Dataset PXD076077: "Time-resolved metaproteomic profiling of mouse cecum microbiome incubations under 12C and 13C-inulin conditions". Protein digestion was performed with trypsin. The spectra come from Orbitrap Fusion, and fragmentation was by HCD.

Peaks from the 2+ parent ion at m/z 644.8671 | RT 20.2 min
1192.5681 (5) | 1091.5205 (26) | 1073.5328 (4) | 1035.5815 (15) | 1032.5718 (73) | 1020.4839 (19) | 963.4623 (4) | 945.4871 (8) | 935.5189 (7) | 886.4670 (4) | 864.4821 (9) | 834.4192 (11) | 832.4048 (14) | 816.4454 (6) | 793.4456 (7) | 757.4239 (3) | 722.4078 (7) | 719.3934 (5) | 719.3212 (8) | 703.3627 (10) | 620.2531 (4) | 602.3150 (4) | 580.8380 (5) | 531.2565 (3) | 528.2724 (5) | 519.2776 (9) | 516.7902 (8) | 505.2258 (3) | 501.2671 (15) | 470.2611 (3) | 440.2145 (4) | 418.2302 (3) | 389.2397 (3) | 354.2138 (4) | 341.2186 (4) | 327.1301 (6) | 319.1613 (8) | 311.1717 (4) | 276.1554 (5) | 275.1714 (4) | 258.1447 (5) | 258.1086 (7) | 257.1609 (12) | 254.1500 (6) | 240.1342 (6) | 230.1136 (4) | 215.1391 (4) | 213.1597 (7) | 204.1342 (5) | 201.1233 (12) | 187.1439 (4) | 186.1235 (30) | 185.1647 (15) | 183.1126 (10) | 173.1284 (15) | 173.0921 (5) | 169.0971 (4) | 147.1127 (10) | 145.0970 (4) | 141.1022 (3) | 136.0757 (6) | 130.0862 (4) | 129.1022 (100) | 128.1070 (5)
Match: AGKPAAAGYLLEK
Match confidence: 99%
Chemical formula: C59H97N15O17; Mass error: +0.7 ppm; Matched intensity: 46%; Bond coverage: 9 of 12; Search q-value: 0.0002; Precursor neutral mass: 1287.720 Da; Residues the ladder does not order: A1-G2, G8-L10
Fragment matches:
y1-H2O 129.1022
y10 1032.5718
b3 257.1609
y1 147.1127
y8 864.4821
internal-YLLE 519.2776
y10++ 516.7902
y7 793.4456
y9 935.5189
y6 722.4078
imm(Y) 136.0757
b3-NH3 240.1342
y11++ 580.8380
y2-H2O 258.1447
y2 276.1554
y1-NH3 130.0862
b4 354.2138
internal-PAAA 311.1717
y3 389.2397
internal-PAAAGY 531.2565